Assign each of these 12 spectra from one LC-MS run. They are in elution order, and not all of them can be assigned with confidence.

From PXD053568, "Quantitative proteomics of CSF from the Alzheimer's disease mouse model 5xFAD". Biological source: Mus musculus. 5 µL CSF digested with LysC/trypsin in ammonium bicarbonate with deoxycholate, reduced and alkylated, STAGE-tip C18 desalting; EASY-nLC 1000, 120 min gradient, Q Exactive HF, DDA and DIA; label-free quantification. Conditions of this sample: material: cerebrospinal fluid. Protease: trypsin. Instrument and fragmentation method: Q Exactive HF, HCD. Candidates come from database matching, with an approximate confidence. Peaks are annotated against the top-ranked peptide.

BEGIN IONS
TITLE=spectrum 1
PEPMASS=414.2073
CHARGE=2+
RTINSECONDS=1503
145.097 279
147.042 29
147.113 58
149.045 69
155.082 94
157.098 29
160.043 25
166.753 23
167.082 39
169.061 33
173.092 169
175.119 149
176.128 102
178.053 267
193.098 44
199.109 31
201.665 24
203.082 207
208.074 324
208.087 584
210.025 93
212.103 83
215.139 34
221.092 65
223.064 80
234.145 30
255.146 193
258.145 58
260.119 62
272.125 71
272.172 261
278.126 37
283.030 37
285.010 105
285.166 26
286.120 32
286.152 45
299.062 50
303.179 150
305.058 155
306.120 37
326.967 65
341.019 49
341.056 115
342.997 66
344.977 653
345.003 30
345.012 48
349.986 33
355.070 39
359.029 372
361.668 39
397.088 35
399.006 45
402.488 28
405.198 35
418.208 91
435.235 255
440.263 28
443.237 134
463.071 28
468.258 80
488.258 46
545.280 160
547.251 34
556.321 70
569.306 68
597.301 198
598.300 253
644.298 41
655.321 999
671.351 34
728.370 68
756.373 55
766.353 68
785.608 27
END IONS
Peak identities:
655.321  y5
145.097  a2
272.172  y2
435.235  y3
598.300  y4
255.146  y2-NH3
173.092  b2
175.119  y1
155.082  b2-H2O
418.208  y3-NH3
212.103  b3-H2O
756.373  y6
405.198  p-H2O 2+
Top hit: ATGYYPR
Conf.: near certain, 99%
Cleavage: one end was not made by the enzyme

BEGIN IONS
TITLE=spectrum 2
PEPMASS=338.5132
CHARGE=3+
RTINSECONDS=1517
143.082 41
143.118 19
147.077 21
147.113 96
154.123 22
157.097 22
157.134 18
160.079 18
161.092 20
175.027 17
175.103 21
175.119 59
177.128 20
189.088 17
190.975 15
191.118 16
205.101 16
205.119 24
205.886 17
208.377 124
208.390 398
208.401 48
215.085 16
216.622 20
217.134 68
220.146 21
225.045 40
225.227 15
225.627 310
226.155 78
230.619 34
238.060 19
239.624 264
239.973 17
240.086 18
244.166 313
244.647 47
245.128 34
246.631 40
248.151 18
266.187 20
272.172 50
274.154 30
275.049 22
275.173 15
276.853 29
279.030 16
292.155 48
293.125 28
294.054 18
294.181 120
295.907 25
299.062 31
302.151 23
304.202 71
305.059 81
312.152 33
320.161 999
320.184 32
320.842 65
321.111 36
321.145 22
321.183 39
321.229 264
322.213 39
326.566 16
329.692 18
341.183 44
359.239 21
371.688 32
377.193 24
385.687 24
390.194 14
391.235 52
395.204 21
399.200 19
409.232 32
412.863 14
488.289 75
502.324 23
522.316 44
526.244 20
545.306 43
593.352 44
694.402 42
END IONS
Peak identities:
175.119  y1
272.172  y2
593.352  y5
522.316  y4
694.402  y6
409.232  y3
205.119  y3 2+
161.092  a2
189.088  b2
Top hit: STMTALHPR
Conf.: very likely, 85%
Competing matches: HKEMPFPK [long shot, 5%]
Source protein: Epididymis-specific alpha-mannosidase (Man2b2, O54782) | Protein positions: 839-847

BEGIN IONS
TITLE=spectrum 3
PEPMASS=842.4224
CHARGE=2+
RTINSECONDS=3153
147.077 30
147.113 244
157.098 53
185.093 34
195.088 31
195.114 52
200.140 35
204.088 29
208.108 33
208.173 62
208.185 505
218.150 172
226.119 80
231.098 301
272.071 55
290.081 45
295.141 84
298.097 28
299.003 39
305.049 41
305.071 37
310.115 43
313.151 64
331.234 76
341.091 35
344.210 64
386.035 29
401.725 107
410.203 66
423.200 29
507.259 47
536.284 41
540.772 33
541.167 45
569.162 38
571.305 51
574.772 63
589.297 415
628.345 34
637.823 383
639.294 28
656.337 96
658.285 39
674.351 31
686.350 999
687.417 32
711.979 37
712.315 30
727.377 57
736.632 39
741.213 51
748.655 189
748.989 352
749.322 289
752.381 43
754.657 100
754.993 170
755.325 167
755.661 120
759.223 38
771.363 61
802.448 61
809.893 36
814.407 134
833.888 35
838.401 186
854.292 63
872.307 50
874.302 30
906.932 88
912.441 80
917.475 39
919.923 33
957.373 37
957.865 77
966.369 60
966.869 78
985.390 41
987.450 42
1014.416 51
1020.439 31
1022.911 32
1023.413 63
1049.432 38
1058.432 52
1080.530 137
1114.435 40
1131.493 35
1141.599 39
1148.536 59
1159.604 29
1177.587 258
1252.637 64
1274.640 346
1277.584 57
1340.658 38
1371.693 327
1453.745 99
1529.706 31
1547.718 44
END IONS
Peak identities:
686.350  y13 2+
589.297  y11 2+
637.823  y12 2+
1274.640  y12
1371.693  y13
231.098  y2
1177.587  y11
1080.530  y10
1453.745  b14
295.141  b3-H2O
912.441  y8
410.203  b4
313.151  b3
727.377  b14 2+
157.098  a2
507.259  b5
1340.658  b13
185.093  b2
540.772  y10 2+
Top hit: SPQPPPPAPARDELPD
Conf.: near certain, 99%
Source protein: Neurosecretory protein VGF (Vgf, Q0VGU4) | Protein positions: 509-524 | Cleavage: one end was not made by the enzyme

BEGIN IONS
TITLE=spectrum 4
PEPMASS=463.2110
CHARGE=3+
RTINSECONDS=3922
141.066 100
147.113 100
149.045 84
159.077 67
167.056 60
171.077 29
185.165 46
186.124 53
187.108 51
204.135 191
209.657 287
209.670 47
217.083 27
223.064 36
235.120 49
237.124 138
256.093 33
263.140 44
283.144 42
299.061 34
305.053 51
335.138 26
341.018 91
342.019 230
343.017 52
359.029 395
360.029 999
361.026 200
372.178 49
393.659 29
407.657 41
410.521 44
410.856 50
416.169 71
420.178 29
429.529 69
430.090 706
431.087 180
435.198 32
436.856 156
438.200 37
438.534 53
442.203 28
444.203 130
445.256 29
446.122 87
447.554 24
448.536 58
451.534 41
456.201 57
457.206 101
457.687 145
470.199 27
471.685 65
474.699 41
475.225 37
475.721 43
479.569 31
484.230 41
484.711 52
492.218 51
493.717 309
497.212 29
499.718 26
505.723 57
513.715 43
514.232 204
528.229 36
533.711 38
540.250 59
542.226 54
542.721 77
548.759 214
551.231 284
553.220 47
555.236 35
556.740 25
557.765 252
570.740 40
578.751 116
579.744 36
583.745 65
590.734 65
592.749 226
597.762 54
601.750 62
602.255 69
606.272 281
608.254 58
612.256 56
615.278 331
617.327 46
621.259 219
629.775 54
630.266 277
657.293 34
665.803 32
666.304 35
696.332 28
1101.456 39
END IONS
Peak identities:
615.278  y10 2+
606.272  y10-H2O 2+
557.765  y9 2+
548.759  y9-H2O 2+
204.135  y2
444.203  y11 3+
457.206  p-H2O 3+
147.113  y1
141.066  b2-H2O
159.077  b2
186.124  y2-H2O
187.108  y2-NH3
410.856  y10 3+ isotope
372.178  y9 3+
410.521  y10 3+
475.721  y8-NH3 2+
484.230  y8 2+
475.225  y8-H2O 2+
666.304  y11 2+ isotope
657.293  y11-NH3 2+
256.093  b3-H2O
665.803  y11 2+
Top hit: GTDFQLNQLEGK with a calcium ion in place of two protons (+37.947 Da); the site is not settled
Conf.: very likely, 90%

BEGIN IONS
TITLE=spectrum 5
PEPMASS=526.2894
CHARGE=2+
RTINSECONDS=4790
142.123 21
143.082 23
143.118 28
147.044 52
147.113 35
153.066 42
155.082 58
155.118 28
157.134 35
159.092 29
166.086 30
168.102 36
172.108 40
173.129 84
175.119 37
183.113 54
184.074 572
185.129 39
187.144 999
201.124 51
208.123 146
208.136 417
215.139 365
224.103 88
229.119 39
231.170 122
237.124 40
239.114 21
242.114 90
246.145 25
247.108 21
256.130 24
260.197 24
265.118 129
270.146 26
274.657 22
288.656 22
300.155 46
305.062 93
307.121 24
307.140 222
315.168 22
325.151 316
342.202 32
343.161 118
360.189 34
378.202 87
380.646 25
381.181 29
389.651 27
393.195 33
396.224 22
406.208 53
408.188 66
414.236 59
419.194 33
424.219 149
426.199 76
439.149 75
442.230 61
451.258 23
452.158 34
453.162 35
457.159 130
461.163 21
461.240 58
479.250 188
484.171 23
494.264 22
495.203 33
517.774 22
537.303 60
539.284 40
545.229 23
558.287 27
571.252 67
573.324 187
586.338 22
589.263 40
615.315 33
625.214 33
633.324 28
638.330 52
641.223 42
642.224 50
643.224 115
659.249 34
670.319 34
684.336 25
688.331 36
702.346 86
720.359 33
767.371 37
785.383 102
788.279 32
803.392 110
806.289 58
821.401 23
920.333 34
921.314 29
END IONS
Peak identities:
187.144  a2
215.139  b2
479.250  b4
573.324  y6
231.170  y2
343.161  internal TPGS
803.392  b8-H2O
242.114  internal PGS
224.103  internal PGS-H2O
378.202  b3
702.346  b7-H2O
442.230  internal PGSTV
461.240  b4-H2O
360.189  b3-H2O
615.315  b6-H2O
720.359  b7
419.194  internal YTPG
633.324  b6
558.287  b5-H2O
256.130  internal TPG
821.401  b8
451.258  a4
517.774  p-NH3 2+
Top hit: TIYTPGSTVL
Conf.: near certain, 99%
Cleavage: one end was not made by the enzyme

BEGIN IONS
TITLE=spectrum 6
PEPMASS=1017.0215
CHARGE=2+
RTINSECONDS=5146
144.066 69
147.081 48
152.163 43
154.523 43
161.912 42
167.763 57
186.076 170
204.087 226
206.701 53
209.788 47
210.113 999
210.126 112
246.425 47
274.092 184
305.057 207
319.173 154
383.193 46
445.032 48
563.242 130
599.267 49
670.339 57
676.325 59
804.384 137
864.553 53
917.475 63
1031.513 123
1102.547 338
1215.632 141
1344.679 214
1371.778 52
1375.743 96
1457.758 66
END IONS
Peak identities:
1102.547  y10
1344.679  y12
319.173  y3
1215.632  y11
804.384  y7
563.242  y5
1031.513  y9
1457.758  y13
917.475  y8
676.325  y6
670.339  b7-H2O
Top hit: LSSEGTLEIANIQIEDSGR with an M+1 precursor
Conf.: near certain, 99%
Source protein: Leucine-rich repeat neuronal protein 1 (Lrrn1, Q61809) | Protein positions: 478-496

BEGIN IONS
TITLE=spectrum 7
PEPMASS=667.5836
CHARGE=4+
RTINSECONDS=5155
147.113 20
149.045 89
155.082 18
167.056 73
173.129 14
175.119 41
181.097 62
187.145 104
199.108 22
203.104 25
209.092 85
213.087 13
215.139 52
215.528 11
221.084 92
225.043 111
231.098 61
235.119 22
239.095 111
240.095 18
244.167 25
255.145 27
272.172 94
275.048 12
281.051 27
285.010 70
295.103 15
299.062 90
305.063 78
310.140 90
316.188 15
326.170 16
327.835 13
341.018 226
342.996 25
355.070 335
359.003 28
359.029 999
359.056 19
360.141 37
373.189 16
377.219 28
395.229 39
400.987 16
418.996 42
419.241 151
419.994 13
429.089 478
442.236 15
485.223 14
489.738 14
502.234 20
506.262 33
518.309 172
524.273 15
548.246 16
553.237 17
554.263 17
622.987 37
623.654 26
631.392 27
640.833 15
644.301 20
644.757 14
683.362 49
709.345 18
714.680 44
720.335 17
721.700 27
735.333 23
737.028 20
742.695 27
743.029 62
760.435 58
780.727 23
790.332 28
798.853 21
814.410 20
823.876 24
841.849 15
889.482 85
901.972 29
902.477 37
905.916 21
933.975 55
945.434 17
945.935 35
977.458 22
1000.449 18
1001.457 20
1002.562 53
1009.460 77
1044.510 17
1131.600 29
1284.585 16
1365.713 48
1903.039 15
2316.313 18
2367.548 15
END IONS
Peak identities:
518.309  y4
419.241  y3
272.172  y2
310.140  b3-H2O
889.482  y7
209.092  b2-H2O
1009.460  b17-H2O 2+
743.029  y18 3+ isotope
760.435  y6
933.975  y15 2+
1002.562  y8
683.362  y11 2+
1365.713  y11
175.119  y1
622.987  y15 3+
902.477  y15-CH4SO 2+ isotope
360.141  internal TEE
945.935  b16-NH3 2+ isotope
901.972  y15-CH4SO 2+
1131.600  y9
255.145  y2-NH3
742.695  y18 3+
631.392  y5
823.876  b14-H2O 2+
735.333  internal PHEIEE
199.108  a2
502.234  internal EPM[+15.9949]K
945.434  b16-NH3 2+
373.189  internal PM[+15.9949]K
316.188  internal TLT
524.273  b5-H2O
Top hit: EPTLTEEPM[+15.9949]KEPHEIEEIVFPR with an M+1 precursor
Conf.: very likely, 90%
Competing matches: EPTLTEEP[+15.9949]MKEPHEIEEIVFPR with an M+1 precursor [long shot, 5%]
Source protein: Cadherin-2 (Cdh2, P15116) | Protein positions: 124-145

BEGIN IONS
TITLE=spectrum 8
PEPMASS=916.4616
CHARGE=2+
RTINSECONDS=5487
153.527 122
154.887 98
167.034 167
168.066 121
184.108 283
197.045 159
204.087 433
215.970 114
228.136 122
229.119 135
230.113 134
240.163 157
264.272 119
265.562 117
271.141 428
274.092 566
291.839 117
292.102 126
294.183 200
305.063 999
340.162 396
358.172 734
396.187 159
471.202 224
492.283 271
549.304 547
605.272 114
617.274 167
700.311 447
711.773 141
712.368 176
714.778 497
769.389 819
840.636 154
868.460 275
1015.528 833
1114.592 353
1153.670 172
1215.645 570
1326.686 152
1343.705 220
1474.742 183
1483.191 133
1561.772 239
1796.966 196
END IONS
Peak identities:
1015.528  y9
769.389  y7
358.172  b3
1215.645  y11
549.304  y5
700.311  b6-H2O
271.141  b2
340.162  b3-H2O
1114.592  y10
868.460  y8
492.283  y4
1561.772  y14
471.202  b4-H2O
1343.705  y12
294.183  y2
1474.742  y13
712.368  y6
617.274  b5
1326.686  y12-NH3
230.113  internal QT
Top hit: [+57.0215]-VNSMQTVFVGYGPTFK
Conf.: likely, 70%

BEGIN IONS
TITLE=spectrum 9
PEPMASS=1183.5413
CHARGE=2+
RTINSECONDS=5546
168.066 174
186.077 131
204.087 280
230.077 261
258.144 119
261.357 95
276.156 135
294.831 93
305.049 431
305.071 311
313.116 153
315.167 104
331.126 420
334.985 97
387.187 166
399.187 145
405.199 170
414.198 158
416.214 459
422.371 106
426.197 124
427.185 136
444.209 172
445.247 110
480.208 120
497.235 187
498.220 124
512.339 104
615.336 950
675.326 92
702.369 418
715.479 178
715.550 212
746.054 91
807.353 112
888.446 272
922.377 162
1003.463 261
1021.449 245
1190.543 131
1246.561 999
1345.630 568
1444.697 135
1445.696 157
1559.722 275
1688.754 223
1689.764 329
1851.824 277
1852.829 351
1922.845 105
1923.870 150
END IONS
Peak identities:
1246.561  y11
615.336  y5
1345.630  y12
416.214  a4
331.126  b3
702.369  y6
1852.829  y16 isotope
1689.764  y15 isotope
1851.824  y16
1559.722  y14
888.446  y7
230.077  internal N[+0.9840]N
1021.449  b9
1688.754  y15
497.235  b5-H2O
444.209  b4
405.199  y3
387.187  y3-H2O
922.377  b8
414.198  internal N[+0.9840]NIA
1445.696  y13 isotope
313.116  b3-H2O
427.185  b4-NH3
276.156  y2
1444.697  y13
426.197  b4-H2O
498.220  b5-NH3
258.144  y2-H2O
807.353  b7
Top hit: TN[+0.9840]NIAYEDVVGGEDWSPIEEK
Conf.: likely, 80%
Competing matches: TNN[+0.9840]IAYEDVVGGEDWSPIEEK [long shot, 15%]
Source protein: Secretogranin-2 (Scg2, Q03517) | Protein positions: 238-258

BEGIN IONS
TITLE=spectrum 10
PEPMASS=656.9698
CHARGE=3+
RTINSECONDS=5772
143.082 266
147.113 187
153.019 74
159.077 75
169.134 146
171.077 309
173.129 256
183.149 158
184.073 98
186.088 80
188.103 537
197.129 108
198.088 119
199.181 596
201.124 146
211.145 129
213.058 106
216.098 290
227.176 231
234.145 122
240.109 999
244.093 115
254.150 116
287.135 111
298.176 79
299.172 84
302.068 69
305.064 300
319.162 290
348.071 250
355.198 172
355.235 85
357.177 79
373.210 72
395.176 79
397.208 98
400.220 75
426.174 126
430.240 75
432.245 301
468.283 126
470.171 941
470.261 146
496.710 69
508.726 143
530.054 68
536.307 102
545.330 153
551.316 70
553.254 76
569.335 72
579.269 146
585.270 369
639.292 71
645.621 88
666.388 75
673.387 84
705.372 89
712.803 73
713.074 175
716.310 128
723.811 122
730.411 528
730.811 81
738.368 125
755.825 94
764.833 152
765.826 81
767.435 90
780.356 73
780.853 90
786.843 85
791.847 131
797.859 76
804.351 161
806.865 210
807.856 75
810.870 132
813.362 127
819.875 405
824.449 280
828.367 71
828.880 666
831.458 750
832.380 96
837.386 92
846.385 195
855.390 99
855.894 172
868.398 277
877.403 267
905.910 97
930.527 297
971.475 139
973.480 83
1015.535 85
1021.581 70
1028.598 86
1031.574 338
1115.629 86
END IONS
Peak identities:
828.880  y14 2+
188.103  a2
819.875  y14-H2O 2+
585.270  y15 3+
216.098  b2
868.398  y15-H2O 2+
877.403  y15 2+
147.113  y1
234.145  y2
723.811  y12 2+
198.088  b2-H2O
397.208  y3
780.853  y13 2+ isotope
780.356  y13 2+
Top hit: NTPPILDSDGTYFLYSK, carrying a calcium ion in place of two protons (+37.947 Da) at an undetermined site
Conf.: toss-up, 40%

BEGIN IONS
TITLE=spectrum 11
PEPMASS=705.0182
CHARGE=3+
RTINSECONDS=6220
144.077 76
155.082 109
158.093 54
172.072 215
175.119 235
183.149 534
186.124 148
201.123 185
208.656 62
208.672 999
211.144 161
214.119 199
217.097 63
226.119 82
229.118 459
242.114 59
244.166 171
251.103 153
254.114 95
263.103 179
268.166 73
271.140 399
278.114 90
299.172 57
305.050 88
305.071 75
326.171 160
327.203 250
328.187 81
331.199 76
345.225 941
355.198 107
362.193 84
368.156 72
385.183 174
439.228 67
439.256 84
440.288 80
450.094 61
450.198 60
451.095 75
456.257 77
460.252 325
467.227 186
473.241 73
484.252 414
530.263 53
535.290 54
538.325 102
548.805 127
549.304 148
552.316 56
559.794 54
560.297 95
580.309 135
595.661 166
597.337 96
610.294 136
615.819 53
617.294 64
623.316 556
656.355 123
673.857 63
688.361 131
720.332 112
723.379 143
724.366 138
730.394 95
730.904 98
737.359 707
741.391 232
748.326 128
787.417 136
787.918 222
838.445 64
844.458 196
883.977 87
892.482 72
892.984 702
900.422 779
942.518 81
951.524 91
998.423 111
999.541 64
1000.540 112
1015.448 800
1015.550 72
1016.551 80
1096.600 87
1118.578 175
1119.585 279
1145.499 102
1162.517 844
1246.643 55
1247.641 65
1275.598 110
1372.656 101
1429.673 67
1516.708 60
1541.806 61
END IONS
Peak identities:
345.225  y3
1162.517  y9
1015.448  y8
900.422  y7
737.359  y6
623.316  y5
183.149  internal PI-CO
484.252  b5
271.140  b3
460.252  y4
327.203  internal NVI
175.119  y1
741.391  b8
172.072  b2
214.119  internal VN
467.227  b5-NH3
201.123  internal IS
263.103  internal FD
385.183  b4
211.144  internal PI
186.124  internal VN-CO
723.379  b8-H2O
724.366  b8-NH3
580.309  b6-NH3
720.332  y6-NH3
998.423  y8-NH3
1275.598  y10
155.082  internal GP
355.198  internal ISGP
1145.499  y9-NH3
1372.656  y11
597.337  b6
254.114  b3-NH3
951.524  b10
278.114  internal YN
456.257  a5
144.077  a2
473.241  internal PIFD
268.166  internal GPI
368.156  b4-NH3
1429.673  y12
838.445  b9
1516.708  y13
242.114  internal SGP
158.093  y1-NH3
Top hit: NGVNVISGPIFDYNYN[+0.9840]GLR
Conf.: near certain, 99%
Source protein: Autotaxin (Enpp2, Q9R1E6) | Protein positions: 728-746

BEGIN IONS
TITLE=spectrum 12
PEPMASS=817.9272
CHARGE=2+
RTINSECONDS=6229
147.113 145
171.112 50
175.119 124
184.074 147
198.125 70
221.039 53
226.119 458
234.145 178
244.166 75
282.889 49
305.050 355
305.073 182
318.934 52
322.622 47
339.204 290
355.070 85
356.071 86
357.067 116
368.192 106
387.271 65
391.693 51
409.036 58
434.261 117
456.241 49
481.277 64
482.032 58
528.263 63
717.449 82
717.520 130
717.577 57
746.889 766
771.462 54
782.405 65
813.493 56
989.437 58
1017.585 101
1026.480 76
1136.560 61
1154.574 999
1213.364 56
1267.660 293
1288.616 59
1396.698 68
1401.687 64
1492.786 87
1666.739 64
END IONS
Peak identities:
1154.574  y10
746.889  y13 2+
226.119  internal PQ
1267.660  y11
339.204  internal PQL
234.145  y2
147.113  y1
434.261  y4
368.192  b4
198.125  internal PQ-CO
782.405  y14 2+
481.277  b5
1136.560  y10-H2O
1288.616  b12
989.437  b9
Top hit: AAPQLPMEELVSLSK, carrying a sodium ion in place of a proton (+21.982 Da) at an undetermined site
Conf.: very likely, 90%
Source protein: Afamin (Afm, O89020) | Protein positions: 438-452